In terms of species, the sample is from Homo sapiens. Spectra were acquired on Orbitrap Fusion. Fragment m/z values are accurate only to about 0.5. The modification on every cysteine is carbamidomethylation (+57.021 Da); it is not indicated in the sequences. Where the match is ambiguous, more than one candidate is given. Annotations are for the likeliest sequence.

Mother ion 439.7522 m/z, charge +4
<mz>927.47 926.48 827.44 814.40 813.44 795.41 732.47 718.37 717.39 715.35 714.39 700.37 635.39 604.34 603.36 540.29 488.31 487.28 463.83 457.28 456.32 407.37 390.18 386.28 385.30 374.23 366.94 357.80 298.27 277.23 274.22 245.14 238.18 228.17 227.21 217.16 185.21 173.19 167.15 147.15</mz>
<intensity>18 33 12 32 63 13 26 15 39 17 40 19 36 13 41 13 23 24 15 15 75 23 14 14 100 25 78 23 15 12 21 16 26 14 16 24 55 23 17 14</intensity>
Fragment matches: {"y1 +R[Label:13C(6)15N(4)]": 185.21, "y2 +L": 298.27, "y3 +S": 385.30, "y4 +A": 456.32, "y5 +F": 603.36, "y6 +N": 717.39, "b2 +K[Label:13C(6)15N(2)]H": 274.22, "b6": 714.39, "b6++": 357.80, "b7 +V": 813.44, "b7++": 407.37, "b8 +L": 926.48, "b13+++": 487.28, "y1-H2O": 167.15, "y6-NH3": 700.37, "b7-H2O": 795.41, "y3 iso1": 386.28, "y4 iso1": 457.28, "y5 iso1": 604.34, "b6 iso1": 715.35, "y6 iso1": 718.37, "b7 iso1": 814.40, "b8 iso1": 927.47}
Possible identities:
* K[Label:13C(6)15N(2)]HPEVDVLINFASLR[Label:13C(6)15N(4)]	0.99
Backbone bonds with an ion: 10 of 14
Source protein: ATP-citrate synthase (ACLY, P53396)
Observed mass: 1754.980 Da